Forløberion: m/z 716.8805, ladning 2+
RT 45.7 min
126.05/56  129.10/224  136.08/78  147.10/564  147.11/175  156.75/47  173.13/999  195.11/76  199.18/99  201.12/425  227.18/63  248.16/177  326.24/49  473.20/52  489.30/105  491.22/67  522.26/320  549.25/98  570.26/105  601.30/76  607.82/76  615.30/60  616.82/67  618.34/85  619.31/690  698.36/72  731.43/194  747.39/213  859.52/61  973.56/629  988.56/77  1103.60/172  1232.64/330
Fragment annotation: y1 147.11 | y2 248.16 | y4 489.30 | y5 618.34 | y6 731.43 | y7 859.52 | y8 988.56 | y9 1103.60 | y10 1232.64 | y10^2 616.82 | b2 201.12 | y1-18 129.10 | y10-18^2 607.82 | a2 173.13
Peptide call: SIEDEKIELQTK
Match confidence: 99%
Modifications: none | Elemental formula: C61H105N15O24 | Calculated mass: 1431.7457 Da | Share of listed intensity explained: 48% | Backbone bonds with an ion: 9 of 11 | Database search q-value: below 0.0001 | Source protein: GrpE protein homolog (A0A3Q7IKY6)

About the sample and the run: The sample comes from Solanum lycopersicum. Experimental condition: strain: Micro-Tom; material: stamens from 10 mm floral buds. The enzyme used for digestion was trypsin. The peptides were measured on Q Exactive.